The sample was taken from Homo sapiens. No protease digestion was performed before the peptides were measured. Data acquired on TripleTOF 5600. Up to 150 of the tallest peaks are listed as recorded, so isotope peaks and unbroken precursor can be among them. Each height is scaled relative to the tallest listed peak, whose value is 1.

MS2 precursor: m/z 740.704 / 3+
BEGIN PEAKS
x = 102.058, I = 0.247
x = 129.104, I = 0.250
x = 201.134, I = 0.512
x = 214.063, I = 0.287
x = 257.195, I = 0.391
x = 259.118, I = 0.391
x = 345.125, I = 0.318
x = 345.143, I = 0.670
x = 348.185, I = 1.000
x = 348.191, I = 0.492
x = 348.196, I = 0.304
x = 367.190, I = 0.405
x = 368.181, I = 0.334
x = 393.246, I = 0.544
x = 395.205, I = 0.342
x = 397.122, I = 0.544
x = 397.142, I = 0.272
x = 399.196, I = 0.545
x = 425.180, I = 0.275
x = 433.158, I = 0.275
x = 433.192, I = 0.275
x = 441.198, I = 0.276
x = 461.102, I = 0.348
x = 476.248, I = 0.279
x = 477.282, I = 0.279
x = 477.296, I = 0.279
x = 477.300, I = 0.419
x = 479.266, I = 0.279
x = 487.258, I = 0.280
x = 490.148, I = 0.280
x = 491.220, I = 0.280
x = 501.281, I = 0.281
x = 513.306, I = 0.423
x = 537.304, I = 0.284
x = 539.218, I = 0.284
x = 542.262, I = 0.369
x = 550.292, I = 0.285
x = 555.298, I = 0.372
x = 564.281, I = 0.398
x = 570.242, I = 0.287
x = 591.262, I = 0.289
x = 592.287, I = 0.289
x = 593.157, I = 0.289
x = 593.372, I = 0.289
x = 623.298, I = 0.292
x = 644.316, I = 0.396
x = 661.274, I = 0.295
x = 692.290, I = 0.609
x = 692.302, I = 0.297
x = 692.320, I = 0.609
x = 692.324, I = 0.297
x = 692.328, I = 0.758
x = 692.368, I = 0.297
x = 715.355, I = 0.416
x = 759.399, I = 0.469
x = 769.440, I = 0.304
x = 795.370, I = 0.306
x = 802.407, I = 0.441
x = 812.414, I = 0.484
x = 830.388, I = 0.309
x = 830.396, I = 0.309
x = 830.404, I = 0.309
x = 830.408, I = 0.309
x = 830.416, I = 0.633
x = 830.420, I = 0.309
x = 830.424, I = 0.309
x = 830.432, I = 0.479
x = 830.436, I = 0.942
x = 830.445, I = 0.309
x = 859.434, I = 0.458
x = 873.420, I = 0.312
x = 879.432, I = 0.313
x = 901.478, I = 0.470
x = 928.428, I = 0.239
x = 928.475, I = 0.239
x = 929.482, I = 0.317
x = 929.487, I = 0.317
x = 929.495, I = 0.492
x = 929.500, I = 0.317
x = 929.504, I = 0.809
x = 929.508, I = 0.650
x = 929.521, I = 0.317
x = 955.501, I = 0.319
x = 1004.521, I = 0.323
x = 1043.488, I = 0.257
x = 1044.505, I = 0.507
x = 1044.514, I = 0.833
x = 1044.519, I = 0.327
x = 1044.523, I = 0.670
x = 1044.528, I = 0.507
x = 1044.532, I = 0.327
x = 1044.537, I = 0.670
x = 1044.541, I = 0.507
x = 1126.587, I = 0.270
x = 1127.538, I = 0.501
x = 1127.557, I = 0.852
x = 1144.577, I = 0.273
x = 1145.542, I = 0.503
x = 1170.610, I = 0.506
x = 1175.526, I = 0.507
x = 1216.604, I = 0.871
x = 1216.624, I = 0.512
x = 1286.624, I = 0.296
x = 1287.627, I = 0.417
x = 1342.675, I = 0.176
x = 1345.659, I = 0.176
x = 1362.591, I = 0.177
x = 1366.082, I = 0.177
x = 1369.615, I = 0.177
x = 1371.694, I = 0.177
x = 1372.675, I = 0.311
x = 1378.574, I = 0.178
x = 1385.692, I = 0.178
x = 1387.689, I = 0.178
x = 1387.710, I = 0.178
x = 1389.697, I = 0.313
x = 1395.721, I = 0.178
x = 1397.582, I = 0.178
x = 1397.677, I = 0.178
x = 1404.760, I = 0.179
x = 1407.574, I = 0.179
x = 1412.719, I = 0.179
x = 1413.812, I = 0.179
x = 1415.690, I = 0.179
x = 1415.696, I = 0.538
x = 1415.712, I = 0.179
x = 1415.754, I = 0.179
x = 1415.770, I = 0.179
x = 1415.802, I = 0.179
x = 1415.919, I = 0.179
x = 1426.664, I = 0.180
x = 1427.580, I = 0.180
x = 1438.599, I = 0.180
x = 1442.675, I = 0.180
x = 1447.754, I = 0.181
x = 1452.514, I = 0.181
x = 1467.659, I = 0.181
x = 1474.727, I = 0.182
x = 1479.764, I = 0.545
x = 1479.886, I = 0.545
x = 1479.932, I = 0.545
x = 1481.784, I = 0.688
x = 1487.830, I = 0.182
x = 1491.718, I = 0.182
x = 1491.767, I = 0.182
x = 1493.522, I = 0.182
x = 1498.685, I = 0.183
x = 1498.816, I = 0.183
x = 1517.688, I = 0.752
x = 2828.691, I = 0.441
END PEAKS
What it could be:
1) DLRSWTAVDTAAQISEQKSN (99%)
Formula: C93H150N28O35 | Calculated monoisotopic mass: 2219.0818 Da | Intensity explained: 22% | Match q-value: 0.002 | Protein: HLA class I histocompatibility antigen, alpha chain E (HLA-E, P13747) | Residues the ladder does not order: D1-T6, S15-E16, K18-S19
Marked peaks: 348.185 [y3], 1216.604 [b11], 1127.557 [b10-18], 1044.514 [b9], 345.143 [internal-SEQ], 1044.523 [b19(2+)], 830.416 [b7], 692.320 [y6], 1415.696 [b13], 1145.542 [b10], 812.414 [b7-18], 901.478 [a8], 759.399 [b6], 1287.627 [b12], 564.281 [b10-18(2+)], 644.316 [b12(2+)], 1004.521 [y9], 929.482 [b8], 1372.675 [y13-18], 476.248 [y4], 102.058 [immonium E], 928.428 [b17-17(2+)], 1397.677 [b13-18], 1387.689 [a13]